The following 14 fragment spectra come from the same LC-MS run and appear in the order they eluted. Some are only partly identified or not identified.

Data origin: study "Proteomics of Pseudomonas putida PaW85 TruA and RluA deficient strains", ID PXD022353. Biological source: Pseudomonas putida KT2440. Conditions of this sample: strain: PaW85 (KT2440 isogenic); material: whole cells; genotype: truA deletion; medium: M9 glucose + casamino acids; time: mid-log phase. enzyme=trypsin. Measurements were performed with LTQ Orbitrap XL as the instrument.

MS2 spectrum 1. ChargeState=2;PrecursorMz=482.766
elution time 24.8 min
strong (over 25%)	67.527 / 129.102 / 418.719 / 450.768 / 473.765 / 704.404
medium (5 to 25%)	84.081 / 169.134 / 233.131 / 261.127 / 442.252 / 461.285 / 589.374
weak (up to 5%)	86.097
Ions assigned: y(4) (461.29), y(5) (589.37), y(6) (704.40), b(2) (261.13), y(1)-H2O (129.10), a(2) (233.13), precursor-CH4SO++ (450.77), precursor-H2O++ (473.77), immonium K-NH3 (84.08), immonium L/I (86.10)
Rank 1: M(ox)LDKASRK (prob. 90%)
Calculated monoisotopic mass: 963.5172 Da
Matched intensity: 65%
Source protein: Major outer membrane lipoprotein (oprI, Q88KG8)
Species: Pseudomonas putida

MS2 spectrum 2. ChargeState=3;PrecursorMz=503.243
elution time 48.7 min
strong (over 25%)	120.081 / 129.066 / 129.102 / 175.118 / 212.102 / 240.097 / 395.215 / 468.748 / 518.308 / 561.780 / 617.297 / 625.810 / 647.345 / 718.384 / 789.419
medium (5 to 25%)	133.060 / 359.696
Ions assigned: y(4) (518.31), y(5) (647.35), y(6) (718.38), y(6)++ (359.70), y(7) (789.42), y(7)++ (395.22), y(8)++ (468.75), y(10)++ (561.78), y(11)++ (625.81), y(1)-H2O (129.10), y(11)-NH3++ (617.30), b(2)-H2O (240.10), immonium F (120.08)
Rank 1: EQQDAFAAESQRK (prob. 99%)
Calculated monoisotopic mass: 1506.7063 Da
Matched intensity: 80%
Source protein: Acetyl-CoA acetyltransferase (yqeF, Q88E32)
Species: Pseudomonas putida

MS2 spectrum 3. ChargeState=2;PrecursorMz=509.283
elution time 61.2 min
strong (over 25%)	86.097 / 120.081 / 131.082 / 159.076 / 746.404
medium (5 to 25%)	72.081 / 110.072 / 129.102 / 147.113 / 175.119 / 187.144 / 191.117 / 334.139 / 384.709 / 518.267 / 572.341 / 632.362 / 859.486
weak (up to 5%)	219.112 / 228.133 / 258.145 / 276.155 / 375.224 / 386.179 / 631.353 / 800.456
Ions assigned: y(1) (147.11), y(2) (276.16), y(3) (375.22), y(6) (632.36), y(7) (746.40), y(8) (859.49), b(2) (159.08), y(1)-H2O (129.10), y(2)-H2O (258.15), a(2) (131.08), internal LN (228.13), immonium V (72.08), immonium L/I (86.10)
Rank 1: SALNSAVVEK (prob. 99%)
Calculated monoisotopic mass: 1016.5502 Da
Matched intensity: 67%
Source protein: ATP-binding protein Uup (uup, Q88L06)
Species: Pseudomonas putida

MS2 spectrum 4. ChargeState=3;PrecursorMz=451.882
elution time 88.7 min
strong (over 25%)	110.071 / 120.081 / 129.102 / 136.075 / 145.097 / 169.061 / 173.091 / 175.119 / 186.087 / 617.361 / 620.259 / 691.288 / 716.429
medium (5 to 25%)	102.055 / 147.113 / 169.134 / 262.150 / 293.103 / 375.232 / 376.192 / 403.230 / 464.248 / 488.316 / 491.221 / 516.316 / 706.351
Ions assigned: y(1) (175.12), y(2) (262.15), y(3) (376.19), y(4) (491.22), y(5) (620.26), y(6) (691.29), immonium E (102.06), immonium Y (136.08)
Rank 1: LDASYIAEDNSR (prob. 99%)
Calculated monoisotopic mass: 1352.6208 Da
Matched intensity: 29%
Source protein: Threonine--tRNA ligase (thrS, Q88K27)
Species: Pseudomonas putida

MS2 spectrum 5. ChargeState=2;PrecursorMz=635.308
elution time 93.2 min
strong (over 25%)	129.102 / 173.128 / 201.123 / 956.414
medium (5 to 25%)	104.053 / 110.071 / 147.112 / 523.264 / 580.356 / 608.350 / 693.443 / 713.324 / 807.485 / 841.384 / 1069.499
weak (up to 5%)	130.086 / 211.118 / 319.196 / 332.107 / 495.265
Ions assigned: y(1) (147.11), y(3) (319.20), y(6) (713.32), y(7) (841.38), y(8) (956.41), y(9) (1069.50), b(2) (201.12), y(1)-H2O (129.10), y(1)-NH3 (130.09), a(2) (173.13)
Rank 1: SIIDQC(cam)YATAK (prob. 99%)
Calculated monoisotopic mass: 1268.6071 Da
Matched intensity: 70%
Source protein: ATP-dependent zinc metalloprotease FtsH (ftsH, Q88DV1)
Species: Pseudomonas putida

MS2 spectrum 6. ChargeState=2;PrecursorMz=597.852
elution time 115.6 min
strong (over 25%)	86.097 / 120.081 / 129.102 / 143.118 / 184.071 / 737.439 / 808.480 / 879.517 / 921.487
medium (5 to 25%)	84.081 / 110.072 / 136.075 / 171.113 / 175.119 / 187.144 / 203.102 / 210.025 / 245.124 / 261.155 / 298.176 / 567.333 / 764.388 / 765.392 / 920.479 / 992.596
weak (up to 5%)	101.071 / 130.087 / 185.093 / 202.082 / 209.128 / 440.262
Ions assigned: y(1) (175.12), y(5) (567.33), y(7) (737.44), y(8) (808.48), y(9) (879.52), y(9)++ (440.26), y(10) (992.60), b(2) (203.10), b(2)-H2O (185.09), b(3)-H2O (298.18), internal GL-CO (143.12), internal GL (171.11), immonium L/I (86.10), immonium H (110.07)
Rank 1: TTIAAGLLHAAR (prob. 99%)
Calculated monoisotopic mass: 1193.6881 Da
Matched intensity: 56%
Source protein: ATP-dependent dethiobiotin synthetase BioD (bioD, Q88QW8)
Species: Pseudomonas putida

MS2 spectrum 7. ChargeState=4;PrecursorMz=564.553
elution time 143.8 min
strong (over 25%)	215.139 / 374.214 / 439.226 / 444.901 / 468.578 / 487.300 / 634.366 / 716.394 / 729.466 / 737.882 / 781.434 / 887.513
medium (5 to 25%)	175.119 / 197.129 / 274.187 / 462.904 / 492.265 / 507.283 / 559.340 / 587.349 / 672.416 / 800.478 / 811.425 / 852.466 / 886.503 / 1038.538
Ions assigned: y(1) (175.12), y(3) (374.21), y(4) (487.30), y(5) (634.37), y(6) (781.43), y(7) (852.47), y(9) (1038.54), b(12)+++ (444.90), b(13)+++ (468.58), b(14)++ (737.88), b(14)+++ (492.27), b(15)++ (811.43)
Rank 1: KADQAKVELPHDAAFFIAQR (prob. 90%)
Calculated monoisotopic mass: 2254.1859 Da
Matched intensity: 56%
Source protein: Chromosomal replication initiator protein DnaA (dnaA, P0A116)
Species: Pseudomonas putida

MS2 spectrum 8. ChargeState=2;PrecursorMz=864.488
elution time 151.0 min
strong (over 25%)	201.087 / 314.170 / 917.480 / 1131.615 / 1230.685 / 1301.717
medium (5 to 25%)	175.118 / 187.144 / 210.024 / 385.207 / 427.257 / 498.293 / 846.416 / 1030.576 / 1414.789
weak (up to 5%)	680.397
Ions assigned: y(8) (917.48), y(9) (1030.58), y(10) (1131.62), y(11) (1230.69), y(12) (1301.72), y(13) (1414.79), b(2) (201.09), b(3) (314.17), b(4) (427.26), b(5) (498.29), b(7)-H2O (680.40)
Rank 1: EAIIAVTIPERPGSFK (prob. 90%)
Calculated monoisotopic mass: 1726.9618 Da
Matched intensity: 89%
Source protein: L-threonine dehydratase (ilvA-II, Q88CN1)
Species: Pseudomonas putida

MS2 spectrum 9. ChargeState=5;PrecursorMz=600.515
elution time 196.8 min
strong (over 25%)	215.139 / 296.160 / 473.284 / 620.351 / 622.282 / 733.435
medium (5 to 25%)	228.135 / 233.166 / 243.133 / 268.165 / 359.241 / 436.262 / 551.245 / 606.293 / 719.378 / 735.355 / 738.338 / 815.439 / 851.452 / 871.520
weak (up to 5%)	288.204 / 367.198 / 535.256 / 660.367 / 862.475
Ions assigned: y(2) (288.20), y(3) (359.24), y(4) (473.28), y(5) (620.35), y(6) (733.44), y(7) (862.48), b(2) (243.13), b(3)-H2O (296.16), b(4)-H2O (367.20), a(2) (215.14), internal PAV (268.17)
Rank 1: ELAAEAGKPTWDWKPAVANTELFNAIR (prob. 90%)
Calculated monoisotopic mass: 2997.5349 Da
Matched intensity: 66%
Source protein: Polyribonucleotide nucleotidyltransferase (pnp, Q88DW0)
Species: Pseudomonas putida

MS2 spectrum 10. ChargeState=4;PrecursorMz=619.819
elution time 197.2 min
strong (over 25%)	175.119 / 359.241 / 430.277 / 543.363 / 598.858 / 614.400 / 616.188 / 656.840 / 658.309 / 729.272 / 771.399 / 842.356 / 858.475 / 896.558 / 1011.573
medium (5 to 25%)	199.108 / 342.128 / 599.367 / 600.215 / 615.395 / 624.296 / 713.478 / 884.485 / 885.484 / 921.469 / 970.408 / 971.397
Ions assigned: y(1) (175.12), y(3) (359.24), y(4) (430.28), y(5) (543.36), y(6) (614.40), y(12)++ (656.84), internal PT (199.11), internal PED (342.13), internal PEDEE (600.22)
Rank 1: SGVPTVPGSDGPLPEDEEVALAIAR (prob. 90%)
Calculated monoisotopic mass: 2475.2493 Da
Matched intensity: 45%
Source protein: Biotin carboxylase (accC, Q88QD6)
Species: Pseudomonas putida

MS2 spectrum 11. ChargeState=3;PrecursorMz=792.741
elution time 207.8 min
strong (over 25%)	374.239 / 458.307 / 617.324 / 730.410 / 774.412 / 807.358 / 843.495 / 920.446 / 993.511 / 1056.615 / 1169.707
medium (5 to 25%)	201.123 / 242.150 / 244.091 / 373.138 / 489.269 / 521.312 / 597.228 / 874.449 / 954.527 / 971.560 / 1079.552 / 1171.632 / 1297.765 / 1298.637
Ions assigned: y(3) (374.24), y(4) (489.27), y(5) (617.32), y(6) (730.41), y(7) (843.50), y(8) (971.56), b(2) (244.09), b(5) (597.23), b(7) (807.36), b(8) (920.45), y(8)-NH3 (954.53), internal LQ (242.15), internal QED (373.14)
Rank 1: QDHTDPLLQEDLQILQDQVK (prob. 99%)
Calculated monoisotopic mass: 2375.1969 Da
Matched intensity: 57%
Source protein: histidine kinase (PP_0887, Q88PG3)
Species: Pseudomonas putida

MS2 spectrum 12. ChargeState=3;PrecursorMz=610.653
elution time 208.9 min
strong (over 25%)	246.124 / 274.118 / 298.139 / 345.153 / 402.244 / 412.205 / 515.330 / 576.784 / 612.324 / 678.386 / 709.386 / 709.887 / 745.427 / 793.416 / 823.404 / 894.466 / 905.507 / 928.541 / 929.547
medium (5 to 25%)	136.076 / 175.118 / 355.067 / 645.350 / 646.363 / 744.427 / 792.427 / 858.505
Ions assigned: y(1) (175.12), y(4) (402.24), y(5) (515.33), y(6) (678.39), y(7) (793.42), y(8) (894.47), b(7) (823.40), b(7)++ (412.21), b(10)++ (576.78), immonium Y (136.08)
Rank 1: HRDALTEITDYLGLGR (prob. 90%)
Calculated monoisotopic mass: 1828.9432 Da
Matched intensity: 45%
Source protein: Phosphoenolpyruvate carboxylase (ppc, Q88MR4)
Species: Pseudomonas putida

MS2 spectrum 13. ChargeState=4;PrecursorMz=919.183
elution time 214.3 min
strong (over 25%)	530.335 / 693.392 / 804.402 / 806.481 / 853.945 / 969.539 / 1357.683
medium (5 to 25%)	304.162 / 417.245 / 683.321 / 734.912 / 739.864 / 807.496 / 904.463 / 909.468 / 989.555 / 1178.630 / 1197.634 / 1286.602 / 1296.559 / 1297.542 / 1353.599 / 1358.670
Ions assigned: y(2) (304.16), y(3) (417.25), y(4) (530.34), y(5) (693.39), y(6) (806.48), y(7) (969.54), y(9) (1197.63), y(10) (1357.68), b(12)++ (683.32), b(13)++ (739.86), b(24)++ (1296.56), y(24)-H2O++ (1353.60)
Rank 1: LNQDKHLTDADNIYC(cam)AGGATSAC(cam)DLYIYLIER (prob. 65%); alternatively LNQDKHLTDADNLYC(cam)AGGATSAC(cam)DLYIYLIER (prob. 20%)
The I/L forms fit the peaks equally well.

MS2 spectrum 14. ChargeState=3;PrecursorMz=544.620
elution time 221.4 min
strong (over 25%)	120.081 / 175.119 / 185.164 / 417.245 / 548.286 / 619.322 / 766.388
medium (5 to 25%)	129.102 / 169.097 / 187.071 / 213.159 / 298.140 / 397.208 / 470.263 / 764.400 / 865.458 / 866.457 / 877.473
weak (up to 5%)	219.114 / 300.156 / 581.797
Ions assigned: y(1) (175.12), y(3) (417.25), y(4) (548.29), y(5) (619.32), y(6) (766.39), y(7) (865.46), y(10)++ (581.80), b(2) (213.16), b(5) (470.26), b(9) (866.46), a(2) (185.16), internal AP (169.10), internal GE (187.07), internal FA (219.11), internal EAP (298.14), internal LGE (300.16), internal PAEV (397.21), immonium F (120.08)
Rank 1: VLGEAPAEVFAMIER (prob. 99%)
Calculated monoisotopic mass: 1630.8389 Da
Matched intensity: 96%
Source protein: L-pipecolate oxidase (amaA, Q88CC4)
Species: Pseudomonas putida